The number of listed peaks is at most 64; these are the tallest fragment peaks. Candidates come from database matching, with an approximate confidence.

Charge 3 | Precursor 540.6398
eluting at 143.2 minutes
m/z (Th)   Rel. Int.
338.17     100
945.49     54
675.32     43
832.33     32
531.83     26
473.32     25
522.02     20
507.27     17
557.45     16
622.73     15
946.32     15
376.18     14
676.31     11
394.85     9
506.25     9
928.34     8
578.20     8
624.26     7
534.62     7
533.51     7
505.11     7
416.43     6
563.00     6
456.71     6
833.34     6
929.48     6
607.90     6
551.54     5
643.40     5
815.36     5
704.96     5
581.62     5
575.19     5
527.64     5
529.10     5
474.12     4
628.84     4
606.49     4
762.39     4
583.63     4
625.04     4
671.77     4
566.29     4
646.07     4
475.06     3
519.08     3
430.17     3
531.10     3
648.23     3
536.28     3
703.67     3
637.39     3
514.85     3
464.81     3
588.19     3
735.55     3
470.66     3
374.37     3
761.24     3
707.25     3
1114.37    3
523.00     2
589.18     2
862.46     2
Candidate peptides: {"NYQLELALPAMK[TMT6plex]": 0.99}
Modified residues: a TMT 6/10/11-plex tag on K12
Formula: C71[13C]4H123N16[15N]O20S
Monoisotopic mass: 1618.8956 Da
Mass error: +1.2 ppm
Explained intensity: 65%
From protein: Antiviral innate immune response receptor RIG-I (RIGI, O95786)
Taxon: Homo sapiens
Ions assigned: 376.18 y1, 507.27 y2, 578.20 y3, 675.32 y4, 338.17 y4++, 394.85 y5++, 430.17 y6++, 607.90 y9++, 648.23 b5, 761.24 b6, 832.33 b7, 945.49 b8, 473.32 b8++, 522.02 b9++, 557.45 b10++, 622.73 b11++, 676.31 y4 isotope, 833.34 b7 isotope, 946.32 b8 isotope

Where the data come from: The sample derives from Homo sapiens. The digestion used trypsin. Instrument: Orbitrap Fusion, CID. MS2 resolution: low (0.5 m/z tolerance).